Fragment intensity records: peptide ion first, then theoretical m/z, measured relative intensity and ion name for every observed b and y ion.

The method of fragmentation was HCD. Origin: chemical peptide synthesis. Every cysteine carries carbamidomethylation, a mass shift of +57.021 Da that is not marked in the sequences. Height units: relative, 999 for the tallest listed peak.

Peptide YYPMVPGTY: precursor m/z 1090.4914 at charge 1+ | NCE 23
283.129:8 <y2>
327.134:28 <b2>
424.187:36 <b3>
437.203:999 <y4>
536.271:103 <y5>
555.227:148 <b4>
654.296:969 <b5>
751.348:30 <b6>
764.365:571 <y7>
808.370:16 <b7>
909.417:103 <b8>
927.428:15 <y8>

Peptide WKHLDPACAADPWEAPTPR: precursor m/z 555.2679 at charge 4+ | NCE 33
158.094:15 <b2++>
175.119:71 <y1>
235.640:336 <y4++>
271.158:79 <y5++>
272.172:176 <y2>
315.182:32 <b2>
340.679:40 <b5++>
373.219:96 <y3>
389.206:17 <b6++>
424.724:65 <b7++>
470.272:999 <y4>
477.246:69 <y8++>
504.740:107 <b8++>
540.258:153 <b9++>
541.309:725 <y5>
565.325:43 <b4>
575.777:120 <b10++>
633.290:351 <b11++>
670.352:566 <y6>
680.352:196 <b5>
681.817:246 <b12++>
774.856:137 <b13++>
777.404:40 <b6>
848.441:56 <b7>
856.431:28 <y7>
953.484:45 <y8>
1008.472:39 <b8>
1079.509:30 <b9>
1150.546:27 <b10>
1265.573:111 <b11>

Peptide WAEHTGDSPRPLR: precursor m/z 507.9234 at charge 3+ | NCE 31
175.119:189 <y1>
258.124:191 <b2>
319.708:26 <y5++>
363.224:999 <y6++>
385.256:94 <y3>
387.166:53 <b3>
420.738:19 <y7++>
449.249:232 <y8++>
499.773:661 <y9++>
524.225:34 <b4>
568.302:646 <y10++>
625.273:29 <b5>
632.823:854 <y11++>
638.410:8 <y5>
668.342:732 <y12++>
674.326:40 <b12++>
725.442:77 <y6>
797.321:80 <b7>
998.538:9 <y9>

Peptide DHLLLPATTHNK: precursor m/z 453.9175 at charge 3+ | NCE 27
147.113:35 <y1>
250.135:54 <y4++>
253.093:461 <b2>
261.156:151 <y2>
300.659:104 <y5++>
345.203:94 <b6++>
366.177:609 <b3>
384.704:718 <y7++>
398.215:175 <y3>
441.246:54 <y8++>
479.261:991 <b4>
499.262:207 <y4>
554.330:25 <y10++>
592.345:999 <b5>
600.310:545 <y5>
607.320:12 <b11++>
671.347:445 <y6>
689.398:14 <b6>
760.435:49 <b7>
768.400:501 <y7>
881.484:14 <y8>

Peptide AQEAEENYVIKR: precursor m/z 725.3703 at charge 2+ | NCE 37
175.119:569 <y1>
200.103:999 <b2>
303.214:276 <y2>
329.146:354 <b3>
396.740:13 <y6++>
400.183:60 <b4>
416.298:287 <y3>
461.261:24 <y7++>
515.366:227 <y4>
525.783:18 <y8++>
529.225:18 <b5>
561.301:32 <y9++>
625.822:19 <y10++>
658.268:12 <b6>
678.430:213 <y5>
689.852:10 <y11++>
772.311:12 <b7>
792.473:455 <y6>
921.515:526 <y7>
935.374:12 <b8>
1050.558:548 <y8>
1121.595:672 <y9>
1250.638:696 <y10>
1378.696:8 <y11>

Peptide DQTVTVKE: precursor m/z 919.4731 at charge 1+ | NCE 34
244.093:999 <b2>
276.155:981 <y2>
345.140:891 <b3>
375.224:314 <y3>
444.209:232 <b4>
476.271:579 <y4>
545.257:391 <b5>
575.340:130 <y5>
644.325:81 <b6>
676.388:114 <y6>
804.446:77 <y7>

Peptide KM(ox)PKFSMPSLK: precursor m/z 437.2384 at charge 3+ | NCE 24
147.113:306 <y1>
222.644:136 <y4++>
251.146:54 <b4++>
260.197:65 <y2>
276.138:140 <b2>
288.165:21 <y5++>
324.681:164 <b5++>
347.229:55 <y3>
368.197:46 <b6++>
373.190:22 <b3>
405.215:157 <y7++>
433.717:161 <b7++>
444.282:999 <y4>
469.262:37 <y8++>
482.243:23 <b8++>
501.285:121 <b4>
517.789:369 <y9++>
525.759:157 <b9++>
575.322:216 <y5>
582.301:204 <b10++>
591.307:587 <y10++>
648.354:26 <b5>
662.354:538 <y6>
809.423:167 <y7>
866.426:63 <b7>
1050.511:19 <b9>

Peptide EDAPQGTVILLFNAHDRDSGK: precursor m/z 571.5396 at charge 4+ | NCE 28
147.113:71 <y1>
245.077:59 <b2>
291.166:41 <y3>
316.114:33 <b3>
420.542:76 <y11+++>
458.237:75 <y12+++>
495.932:36 <y13+++>
500.234:148 <y9++>
562.294:207 <y5>
573.768:639 <y10++>
624.331:35 <y17+++>
630.310:896 <y11++>
656.681:513 <y18+++>
680.360:82 <y19+++>
686.852:999 <y12++>
743.394:780 <y13++>
792.928:162 <y14++>
798.363:115 <b8>
814.380:45 <y7>
843.452:52 <y15++>
871.963:168 <y16++>
911.447:41 <b9>
935.992:35 <y17++>
999.460:37 <y9>
1146.529:25 <y10>